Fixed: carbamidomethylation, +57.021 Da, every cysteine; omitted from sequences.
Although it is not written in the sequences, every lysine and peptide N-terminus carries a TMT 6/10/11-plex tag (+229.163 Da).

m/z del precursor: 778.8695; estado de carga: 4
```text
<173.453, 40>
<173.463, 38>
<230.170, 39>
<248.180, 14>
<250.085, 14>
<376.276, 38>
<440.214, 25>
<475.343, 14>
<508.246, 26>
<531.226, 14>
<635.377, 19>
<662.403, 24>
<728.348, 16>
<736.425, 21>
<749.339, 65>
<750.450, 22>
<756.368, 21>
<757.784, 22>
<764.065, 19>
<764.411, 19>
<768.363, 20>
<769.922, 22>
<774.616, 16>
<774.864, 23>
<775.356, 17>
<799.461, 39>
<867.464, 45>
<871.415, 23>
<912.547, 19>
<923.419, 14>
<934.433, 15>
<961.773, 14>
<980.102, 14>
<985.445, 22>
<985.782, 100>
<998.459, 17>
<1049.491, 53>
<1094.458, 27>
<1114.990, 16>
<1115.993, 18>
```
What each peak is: y1 +K = 376.28, y2 +V = 475.34, y3 +C = 635.38, y4 +T = 736.43, y5 +M = 867.46, y12++ = 871.42, y15++ +PCV = 1049.49, y20+++ = 923.42, b4 = 728.35, b6++ +MR = 508.25, b16+++ = 749.34, b6-NH3 = 998.46, b16-NH3++ = 1114.99, parent-NH3++++ = 774.62, intact tag = 230.17, parent-NH3++++ iso1 = 774.86
Assignment: DGYYMRPCVLTNCRDDMTCVK (very likely, 90%)
Mods: only the fixed ones
Elemental formula: C124[13C]8H212N34[15N]2O40S5
Monoisotopic mass: 3111.4474 Da
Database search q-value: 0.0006
From protein: 4-trimethylaminobutyraldehyde dehydrogenase (ALDH9A1, P49189)
Location: 369-389
Species: Homo sapiens
Neutral mass: 3111.449 Da
Stretches of unproven order: G2-Y4, M5-R6, P7-V9, L10-D16

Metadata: The biological source of the sample is Homo sapiens. Recorded for this sample: material: sperm from semen; clinical group: normal. Proteins were digested with trypsin. The measurements used Orbitrap Fusion as the mass spectrometer and HCD for fragmentation.